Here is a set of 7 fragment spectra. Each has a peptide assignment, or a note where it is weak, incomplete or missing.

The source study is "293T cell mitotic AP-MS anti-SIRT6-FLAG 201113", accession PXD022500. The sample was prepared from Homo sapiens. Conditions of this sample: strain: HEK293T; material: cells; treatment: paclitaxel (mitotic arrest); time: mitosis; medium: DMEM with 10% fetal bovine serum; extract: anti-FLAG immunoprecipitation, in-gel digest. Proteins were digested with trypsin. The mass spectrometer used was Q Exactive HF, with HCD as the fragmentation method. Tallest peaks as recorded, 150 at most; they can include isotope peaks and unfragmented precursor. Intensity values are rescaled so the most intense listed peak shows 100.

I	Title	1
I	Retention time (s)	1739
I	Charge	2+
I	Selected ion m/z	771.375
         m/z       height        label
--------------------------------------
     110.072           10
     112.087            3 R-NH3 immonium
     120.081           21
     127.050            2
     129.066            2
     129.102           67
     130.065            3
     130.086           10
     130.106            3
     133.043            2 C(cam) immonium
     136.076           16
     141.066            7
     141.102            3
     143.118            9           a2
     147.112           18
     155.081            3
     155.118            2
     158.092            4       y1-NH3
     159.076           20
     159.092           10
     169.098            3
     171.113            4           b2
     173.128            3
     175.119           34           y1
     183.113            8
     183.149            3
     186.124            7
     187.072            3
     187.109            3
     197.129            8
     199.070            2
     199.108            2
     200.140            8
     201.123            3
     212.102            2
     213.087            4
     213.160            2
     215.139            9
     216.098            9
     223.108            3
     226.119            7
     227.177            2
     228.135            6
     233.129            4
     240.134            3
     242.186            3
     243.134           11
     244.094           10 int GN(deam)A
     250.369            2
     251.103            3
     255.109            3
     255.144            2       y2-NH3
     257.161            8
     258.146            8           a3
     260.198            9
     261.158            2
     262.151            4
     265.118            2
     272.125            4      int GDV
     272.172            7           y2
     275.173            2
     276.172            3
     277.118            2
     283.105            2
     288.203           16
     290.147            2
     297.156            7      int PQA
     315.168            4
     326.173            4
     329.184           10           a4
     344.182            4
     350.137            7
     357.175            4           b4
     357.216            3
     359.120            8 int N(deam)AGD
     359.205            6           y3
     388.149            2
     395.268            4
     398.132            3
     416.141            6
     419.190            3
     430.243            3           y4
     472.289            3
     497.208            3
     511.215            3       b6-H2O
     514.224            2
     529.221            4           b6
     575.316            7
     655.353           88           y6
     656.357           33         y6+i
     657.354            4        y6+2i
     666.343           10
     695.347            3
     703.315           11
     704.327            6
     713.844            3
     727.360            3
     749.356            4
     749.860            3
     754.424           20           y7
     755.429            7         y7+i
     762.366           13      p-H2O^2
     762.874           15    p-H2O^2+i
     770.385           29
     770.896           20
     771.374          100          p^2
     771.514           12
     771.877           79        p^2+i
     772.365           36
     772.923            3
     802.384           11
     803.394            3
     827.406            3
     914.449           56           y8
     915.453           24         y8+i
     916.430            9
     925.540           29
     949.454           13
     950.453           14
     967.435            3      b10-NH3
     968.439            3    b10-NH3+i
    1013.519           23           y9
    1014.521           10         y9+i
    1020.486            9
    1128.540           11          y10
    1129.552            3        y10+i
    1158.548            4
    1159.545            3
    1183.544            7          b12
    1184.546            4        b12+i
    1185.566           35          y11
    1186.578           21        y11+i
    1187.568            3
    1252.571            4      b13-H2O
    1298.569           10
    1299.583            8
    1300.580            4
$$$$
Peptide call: LGN(deam)AGDVC(cam)VPQASPR - near certain
Chemical formula: C63H104N20O23S; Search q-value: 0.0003; Source protein: Coiled-coil domain-containing protein 8 (CCDC8, Q9H0W5); Residues: 249-263

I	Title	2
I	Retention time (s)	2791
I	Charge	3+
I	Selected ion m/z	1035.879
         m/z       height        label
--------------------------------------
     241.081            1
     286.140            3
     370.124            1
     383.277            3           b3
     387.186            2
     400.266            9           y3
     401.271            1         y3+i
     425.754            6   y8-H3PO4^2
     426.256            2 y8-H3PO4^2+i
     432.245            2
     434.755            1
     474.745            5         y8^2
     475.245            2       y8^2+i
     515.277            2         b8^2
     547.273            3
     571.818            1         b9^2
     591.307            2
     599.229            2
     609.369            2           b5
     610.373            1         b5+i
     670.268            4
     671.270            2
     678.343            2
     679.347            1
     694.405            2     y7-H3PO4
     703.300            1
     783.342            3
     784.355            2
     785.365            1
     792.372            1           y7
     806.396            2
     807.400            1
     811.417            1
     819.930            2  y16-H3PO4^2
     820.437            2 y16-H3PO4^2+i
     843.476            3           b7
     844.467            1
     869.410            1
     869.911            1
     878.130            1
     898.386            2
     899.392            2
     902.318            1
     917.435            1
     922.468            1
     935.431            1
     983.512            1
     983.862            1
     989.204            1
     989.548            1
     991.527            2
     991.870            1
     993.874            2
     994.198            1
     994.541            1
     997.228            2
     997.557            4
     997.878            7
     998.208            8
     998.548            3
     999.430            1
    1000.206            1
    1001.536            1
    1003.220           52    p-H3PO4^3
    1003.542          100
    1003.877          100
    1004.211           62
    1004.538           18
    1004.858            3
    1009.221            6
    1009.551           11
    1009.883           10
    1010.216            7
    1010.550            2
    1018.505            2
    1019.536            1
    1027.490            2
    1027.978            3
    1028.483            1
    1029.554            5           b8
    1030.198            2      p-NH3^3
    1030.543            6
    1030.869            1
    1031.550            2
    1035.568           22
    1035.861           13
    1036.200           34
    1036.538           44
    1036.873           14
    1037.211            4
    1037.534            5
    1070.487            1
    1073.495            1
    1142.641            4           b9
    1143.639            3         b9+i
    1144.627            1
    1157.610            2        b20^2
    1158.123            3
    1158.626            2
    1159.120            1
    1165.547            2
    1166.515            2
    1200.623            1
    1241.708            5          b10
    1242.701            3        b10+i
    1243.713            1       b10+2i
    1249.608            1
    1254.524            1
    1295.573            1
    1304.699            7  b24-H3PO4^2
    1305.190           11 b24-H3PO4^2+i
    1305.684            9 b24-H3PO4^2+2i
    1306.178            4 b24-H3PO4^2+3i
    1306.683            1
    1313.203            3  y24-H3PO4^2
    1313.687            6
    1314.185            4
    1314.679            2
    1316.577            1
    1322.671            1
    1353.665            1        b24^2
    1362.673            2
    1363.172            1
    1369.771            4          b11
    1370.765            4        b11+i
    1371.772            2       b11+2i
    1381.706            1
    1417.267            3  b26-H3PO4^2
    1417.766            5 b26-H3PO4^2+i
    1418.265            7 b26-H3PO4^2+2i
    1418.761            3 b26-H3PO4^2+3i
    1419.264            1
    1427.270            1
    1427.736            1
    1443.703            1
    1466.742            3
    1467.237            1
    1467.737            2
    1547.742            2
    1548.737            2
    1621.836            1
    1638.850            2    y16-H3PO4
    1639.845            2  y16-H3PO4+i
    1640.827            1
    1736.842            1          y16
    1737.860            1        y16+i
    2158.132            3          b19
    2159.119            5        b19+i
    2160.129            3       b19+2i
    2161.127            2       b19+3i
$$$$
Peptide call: LIRPEYAWIVQPVSGAVYDRPGAS(ph)PKR - very likely
Chemical formula: C139H218N39O40P; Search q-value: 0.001; Source protein: Nuclear pore complex protein Nup160 (NUP160, Q12769); Residues: 1134-1160

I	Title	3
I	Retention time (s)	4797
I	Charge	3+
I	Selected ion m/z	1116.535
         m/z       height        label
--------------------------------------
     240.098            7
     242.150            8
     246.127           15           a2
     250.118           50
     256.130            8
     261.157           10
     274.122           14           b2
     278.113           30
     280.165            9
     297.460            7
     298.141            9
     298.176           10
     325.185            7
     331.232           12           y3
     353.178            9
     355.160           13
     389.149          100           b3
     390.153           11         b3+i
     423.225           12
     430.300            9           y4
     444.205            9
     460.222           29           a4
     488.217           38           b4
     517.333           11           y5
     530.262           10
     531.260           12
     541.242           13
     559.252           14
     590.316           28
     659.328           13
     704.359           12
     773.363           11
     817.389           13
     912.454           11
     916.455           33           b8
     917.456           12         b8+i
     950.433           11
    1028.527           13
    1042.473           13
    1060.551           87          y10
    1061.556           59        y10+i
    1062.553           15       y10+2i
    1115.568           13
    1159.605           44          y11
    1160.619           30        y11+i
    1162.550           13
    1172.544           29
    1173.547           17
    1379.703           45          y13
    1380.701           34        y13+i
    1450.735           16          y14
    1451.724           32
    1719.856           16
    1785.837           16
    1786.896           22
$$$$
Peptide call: C(cam)LDVPFAIC(cam)DC(cam)TTLTQAGYVGEDIESVIAK selected as M+2 - very likely
Chemical formula: C144H229N35O50S3; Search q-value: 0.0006; Source protein: ATP-dependent clpX-like chaperone, mitochondrial (CLPX, O76031); Residues: 309-338

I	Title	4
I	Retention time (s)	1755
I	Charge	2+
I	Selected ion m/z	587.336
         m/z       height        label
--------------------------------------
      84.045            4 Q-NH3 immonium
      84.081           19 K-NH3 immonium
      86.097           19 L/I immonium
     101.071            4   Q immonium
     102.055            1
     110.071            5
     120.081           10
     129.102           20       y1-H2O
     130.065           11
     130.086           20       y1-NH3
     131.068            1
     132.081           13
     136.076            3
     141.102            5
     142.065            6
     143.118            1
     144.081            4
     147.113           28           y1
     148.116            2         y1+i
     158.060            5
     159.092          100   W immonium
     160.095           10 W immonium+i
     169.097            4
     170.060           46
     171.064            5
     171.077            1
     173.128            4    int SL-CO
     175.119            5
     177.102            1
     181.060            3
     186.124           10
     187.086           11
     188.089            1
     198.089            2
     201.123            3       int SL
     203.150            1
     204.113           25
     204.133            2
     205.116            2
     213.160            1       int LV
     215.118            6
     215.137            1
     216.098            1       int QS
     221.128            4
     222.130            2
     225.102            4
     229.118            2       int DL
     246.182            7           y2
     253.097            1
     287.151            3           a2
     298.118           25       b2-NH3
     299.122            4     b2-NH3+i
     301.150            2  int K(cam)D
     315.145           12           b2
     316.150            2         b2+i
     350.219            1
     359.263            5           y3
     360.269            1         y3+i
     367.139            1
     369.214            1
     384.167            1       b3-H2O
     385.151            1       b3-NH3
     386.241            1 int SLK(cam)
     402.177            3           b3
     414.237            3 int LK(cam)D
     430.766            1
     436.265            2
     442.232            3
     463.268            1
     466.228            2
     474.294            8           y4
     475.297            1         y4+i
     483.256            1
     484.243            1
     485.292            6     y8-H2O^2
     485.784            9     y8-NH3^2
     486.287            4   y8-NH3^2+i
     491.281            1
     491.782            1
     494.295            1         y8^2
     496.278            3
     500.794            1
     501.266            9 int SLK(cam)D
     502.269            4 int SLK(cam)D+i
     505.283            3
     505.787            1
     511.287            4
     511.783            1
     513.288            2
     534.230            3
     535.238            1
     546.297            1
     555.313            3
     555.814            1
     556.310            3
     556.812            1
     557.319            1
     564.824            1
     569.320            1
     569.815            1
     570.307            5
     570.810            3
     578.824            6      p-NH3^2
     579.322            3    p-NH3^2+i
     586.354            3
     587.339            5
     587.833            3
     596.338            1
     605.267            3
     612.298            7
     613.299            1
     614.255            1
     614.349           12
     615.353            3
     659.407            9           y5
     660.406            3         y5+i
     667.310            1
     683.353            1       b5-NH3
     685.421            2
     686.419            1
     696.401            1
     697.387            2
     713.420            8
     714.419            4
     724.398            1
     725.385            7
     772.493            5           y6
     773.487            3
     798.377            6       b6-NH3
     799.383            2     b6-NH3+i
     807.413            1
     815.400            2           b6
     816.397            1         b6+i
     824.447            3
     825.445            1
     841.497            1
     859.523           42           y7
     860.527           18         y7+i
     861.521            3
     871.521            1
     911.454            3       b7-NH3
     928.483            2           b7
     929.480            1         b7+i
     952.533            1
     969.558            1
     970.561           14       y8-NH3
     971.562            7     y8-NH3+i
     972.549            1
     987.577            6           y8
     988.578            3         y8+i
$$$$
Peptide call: WQSLK(cam)DLVK - likely

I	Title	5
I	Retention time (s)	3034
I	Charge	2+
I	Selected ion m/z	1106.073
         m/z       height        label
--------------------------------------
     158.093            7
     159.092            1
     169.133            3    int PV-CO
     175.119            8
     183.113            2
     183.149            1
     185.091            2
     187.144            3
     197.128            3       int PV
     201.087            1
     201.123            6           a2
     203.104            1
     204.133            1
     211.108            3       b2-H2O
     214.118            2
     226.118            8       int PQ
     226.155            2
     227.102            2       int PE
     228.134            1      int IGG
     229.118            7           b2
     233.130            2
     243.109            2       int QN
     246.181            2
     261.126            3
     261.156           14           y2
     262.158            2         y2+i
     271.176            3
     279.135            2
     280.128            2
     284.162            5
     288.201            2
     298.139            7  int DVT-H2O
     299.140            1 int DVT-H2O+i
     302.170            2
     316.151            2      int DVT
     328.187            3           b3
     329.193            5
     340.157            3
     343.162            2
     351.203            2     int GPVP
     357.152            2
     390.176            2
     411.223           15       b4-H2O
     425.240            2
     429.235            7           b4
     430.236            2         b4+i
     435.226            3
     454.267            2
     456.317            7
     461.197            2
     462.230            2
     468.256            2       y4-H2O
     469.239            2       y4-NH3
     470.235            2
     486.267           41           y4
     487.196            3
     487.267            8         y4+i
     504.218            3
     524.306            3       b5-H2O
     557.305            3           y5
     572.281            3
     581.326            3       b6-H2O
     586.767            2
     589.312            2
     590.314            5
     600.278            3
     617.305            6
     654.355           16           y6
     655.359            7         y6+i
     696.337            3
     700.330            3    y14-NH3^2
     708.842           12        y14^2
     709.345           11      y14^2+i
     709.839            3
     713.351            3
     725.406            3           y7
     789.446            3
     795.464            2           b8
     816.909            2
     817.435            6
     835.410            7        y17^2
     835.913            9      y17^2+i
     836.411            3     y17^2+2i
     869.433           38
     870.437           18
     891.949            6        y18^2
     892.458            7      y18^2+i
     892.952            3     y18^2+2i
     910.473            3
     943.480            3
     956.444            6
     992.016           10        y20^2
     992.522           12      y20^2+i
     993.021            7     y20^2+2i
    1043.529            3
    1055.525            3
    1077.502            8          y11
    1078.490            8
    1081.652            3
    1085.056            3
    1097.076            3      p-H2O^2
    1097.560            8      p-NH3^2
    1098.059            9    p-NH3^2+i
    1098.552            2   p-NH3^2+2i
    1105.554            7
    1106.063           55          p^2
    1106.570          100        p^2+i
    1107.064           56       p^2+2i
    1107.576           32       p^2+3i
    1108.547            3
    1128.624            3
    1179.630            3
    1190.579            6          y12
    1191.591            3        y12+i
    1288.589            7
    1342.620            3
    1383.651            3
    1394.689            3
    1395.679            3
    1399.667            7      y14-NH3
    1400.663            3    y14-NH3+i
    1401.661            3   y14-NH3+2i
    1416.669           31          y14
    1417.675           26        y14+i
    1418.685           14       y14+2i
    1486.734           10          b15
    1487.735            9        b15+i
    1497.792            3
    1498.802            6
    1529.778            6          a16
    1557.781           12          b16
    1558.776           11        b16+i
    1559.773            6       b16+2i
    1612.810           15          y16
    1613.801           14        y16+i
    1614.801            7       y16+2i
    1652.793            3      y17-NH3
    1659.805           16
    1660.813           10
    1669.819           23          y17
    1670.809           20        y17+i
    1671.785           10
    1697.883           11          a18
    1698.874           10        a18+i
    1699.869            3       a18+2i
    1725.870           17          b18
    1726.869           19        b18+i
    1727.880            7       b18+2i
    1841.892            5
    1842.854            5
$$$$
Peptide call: LDVTLGPVPEIGGSEAPAPQNK, carrying a sodium ion in place of a proton (+21.982 Da) at an undetermined site - very likely
Source protein: Probable rRNA-processing protein EBP2 (EBNA1BP2, Q99848); Residues: 70-91

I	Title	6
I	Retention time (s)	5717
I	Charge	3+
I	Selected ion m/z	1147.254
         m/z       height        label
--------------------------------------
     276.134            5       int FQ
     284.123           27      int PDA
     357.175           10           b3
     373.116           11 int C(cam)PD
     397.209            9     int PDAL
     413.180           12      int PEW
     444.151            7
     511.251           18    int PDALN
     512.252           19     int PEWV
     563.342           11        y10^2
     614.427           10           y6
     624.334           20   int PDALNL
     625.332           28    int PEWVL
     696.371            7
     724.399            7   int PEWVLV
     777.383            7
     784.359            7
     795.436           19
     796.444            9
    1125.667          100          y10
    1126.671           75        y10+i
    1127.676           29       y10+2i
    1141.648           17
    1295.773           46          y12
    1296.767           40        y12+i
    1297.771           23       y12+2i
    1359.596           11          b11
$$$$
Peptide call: LQDFFQC(cam)GTYVC(cam)PDALNLGLPEWVLVALAK selected as M+2 - toss-up

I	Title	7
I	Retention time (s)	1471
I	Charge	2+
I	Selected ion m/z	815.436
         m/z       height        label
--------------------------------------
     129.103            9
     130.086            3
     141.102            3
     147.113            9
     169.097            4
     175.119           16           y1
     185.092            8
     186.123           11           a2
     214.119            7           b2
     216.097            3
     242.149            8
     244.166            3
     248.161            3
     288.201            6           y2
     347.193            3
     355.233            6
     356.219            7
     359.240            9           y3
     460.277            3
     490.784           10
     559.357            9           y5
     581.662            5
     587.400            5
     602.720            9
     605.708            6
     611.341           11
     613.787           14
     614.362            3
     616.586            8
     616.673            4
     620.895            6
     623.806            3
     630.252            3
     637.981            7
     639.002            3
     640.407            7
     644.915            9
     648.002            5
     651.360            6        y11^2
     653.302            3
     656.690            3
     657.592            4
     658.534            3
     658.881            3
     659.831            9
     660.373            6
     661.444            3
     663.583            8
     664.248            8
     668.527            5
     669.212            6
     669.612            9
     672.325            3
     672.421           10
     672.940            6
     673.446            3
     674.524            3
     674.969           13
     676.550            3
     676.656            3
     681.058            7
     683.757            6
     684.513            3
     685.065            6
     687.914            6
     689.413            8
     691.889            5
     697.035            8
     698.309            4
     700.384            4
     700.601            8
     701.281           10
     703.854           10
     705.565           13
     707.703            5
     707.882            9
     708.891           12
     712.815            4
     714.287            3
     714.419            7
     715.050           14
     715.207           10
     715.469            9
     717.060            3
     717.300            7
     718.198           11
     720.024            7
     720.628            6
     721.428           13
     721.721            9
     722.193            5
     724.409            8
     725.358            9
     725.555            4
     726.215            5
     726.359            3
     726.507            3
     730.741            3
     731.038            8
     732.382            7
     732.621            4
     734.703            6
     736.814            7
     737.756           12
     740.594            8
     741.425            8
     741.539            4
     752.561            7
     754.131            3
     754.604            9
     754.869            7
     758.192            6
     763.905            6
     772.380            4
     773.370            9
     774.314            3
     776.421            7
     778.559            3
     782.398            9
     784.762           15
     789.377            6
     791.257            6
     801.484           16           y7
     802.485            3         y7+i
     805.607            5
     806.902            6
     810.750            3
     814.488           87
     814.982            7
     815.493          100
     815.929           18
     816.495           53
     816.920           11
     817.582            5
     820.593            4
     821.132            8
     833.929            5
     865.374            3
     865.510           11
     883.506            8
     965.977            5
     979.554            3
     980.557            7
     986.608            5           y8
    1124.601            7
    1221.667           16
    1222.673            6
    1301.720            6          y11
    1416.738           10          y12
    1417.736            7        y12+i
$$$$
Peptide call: NVDSNNK(cam)ELSIAIR - toss-up